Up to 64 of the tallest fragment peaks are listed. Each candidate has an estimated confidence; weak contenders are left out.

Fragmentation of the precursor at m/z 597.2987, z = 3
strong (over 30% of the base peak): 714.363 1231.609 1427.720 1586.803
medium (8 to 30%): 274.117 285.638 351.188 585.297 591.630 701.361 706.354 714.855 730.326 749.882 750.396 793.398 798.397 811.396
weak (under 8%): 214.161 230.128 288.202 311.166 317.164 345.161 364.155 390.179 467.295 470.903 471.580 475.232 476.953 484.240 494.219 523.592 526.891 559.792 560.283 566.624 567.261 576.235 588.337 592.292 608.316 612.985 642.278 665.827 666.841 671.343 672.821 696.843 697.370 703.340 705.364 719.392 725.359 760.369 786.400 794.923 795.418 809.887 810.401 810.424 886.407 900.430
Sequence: GFSAPVNLSTDARPSDR, probable, 90%
Modifications: none; Molecular formula: C75H120N24O27; Theoretical neutral mass: 1788.8755 Da; Bonds covered: 7 of 16; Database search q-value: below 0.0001; Organism: Caulobacter vibrioides; Residues the ladder does not order: G1-F2, N7-L8, S9-D11, A12-R17
Fragment ions:
m/z 714.36: y13++
m/z 1427.72: y13+
m/z 1231.61: y11+
m/z 274.12: b3-H2O+
m/z 793.40: y15++
m/z 749.88: y14++
m/z 591.63: parent-NH3+++
m/z 351.19: y6++
m/z 701.36: y6+
m/z 665.83: y12++
m/z 494.22: y9-NH3++
m/z 786.40: b8+
m/z 705.36: y13-H2O++

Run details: The biological source of the sample is Caulobacter vibrioides NA1000. Recorded for this sample: strain: NA1000; material: whole cells. Protein digestion was performed with trypsin. The mass spectrometer was timsTOF Pro.